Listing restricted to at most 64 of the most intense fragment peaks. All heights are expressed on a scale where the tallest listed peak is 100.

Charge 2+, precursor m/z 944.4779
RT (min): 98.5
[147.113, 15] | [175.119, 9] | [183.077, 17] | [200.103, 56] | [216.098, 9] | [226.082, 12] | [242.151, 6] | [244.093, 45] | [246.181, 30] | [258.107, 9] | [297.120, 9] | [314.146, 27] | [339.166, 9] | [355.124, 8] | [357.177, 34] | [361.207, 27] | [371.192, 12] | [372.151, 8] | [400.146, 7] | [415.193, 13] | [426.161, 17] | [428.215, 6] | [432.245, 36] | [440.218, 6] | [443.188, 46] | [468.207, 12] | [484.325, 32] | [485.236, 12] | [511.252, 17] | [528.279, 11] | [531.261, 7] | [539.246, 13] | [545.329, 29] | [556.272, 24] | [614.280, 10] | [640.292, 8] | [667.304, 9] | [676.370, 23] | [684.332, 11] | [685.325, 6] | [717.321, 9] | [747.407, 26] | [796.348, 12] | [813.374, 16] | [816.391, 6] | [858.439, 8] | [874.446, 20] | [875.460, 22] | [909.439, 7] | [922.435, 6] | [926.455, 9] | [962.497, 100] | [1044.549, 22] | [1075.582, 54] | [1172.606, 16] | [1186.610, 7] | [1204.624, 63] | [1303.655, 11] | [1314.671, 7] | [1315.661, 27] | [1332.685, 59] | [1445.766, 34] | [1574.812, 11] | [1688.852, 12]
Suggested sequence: AQNELQEISQAMLADVK (very strong)
PTMs: none
Precursor mass error: +0.2 ppm
Intensity explained: 83%
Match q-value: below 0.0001
From protein: Toxic anion resistance family protein (Pden_2951, A1B691)
Protein's organism: Paracoccus denitrificans
Precursor neutral mass: 1886.941 Da
Peak labels:
147.113: y1
183.077: b2-NH3
200.103: b2
216.098: internal SQ
226.082: internal NE-H2O
242.151: internal LQ
244.093: internal NE
246.181: y2
258.107: internal QE
297.120: b3-NH3
314.146: b3
339.166: internal NEL-H2O
357.177: internal NEL
361.207: y3
371.192: internal ELQ
372.151: internal QNE
415.193: a4
426.161: b4-NH3
432.245: y4
443.188: b4
485.236: internal QNEL
528.279: a5
539.246: b5-NH3
545.329: y5
556.272: b5
667.304: b6-NH3
676.370: y6
684.332: b6
747.407: y7
796.348: b7-NH3
813.374: b7
858.439: y8-NH3
875.460: y8
909.439: b8-NH3
926.455: b8
962.497: y9
1075.582: y10
1186.610: y11-H2O
1204.624: y11
1314.671: y12-H2O
1315.661: y12-NH3
1332.685: y12
1445.766: y13
1574.812: y14
1688.852: y15

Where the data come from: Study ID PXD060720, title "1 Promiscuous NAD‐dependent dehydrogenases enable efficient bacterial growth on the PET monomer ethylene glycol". The analysed material came from Paracoccus denitrificans SD1. Recorded for this sample: material: cells. Protease used: trypsin. Which instrument and fragmentation? Orbitrap Exploris 480 and HCD.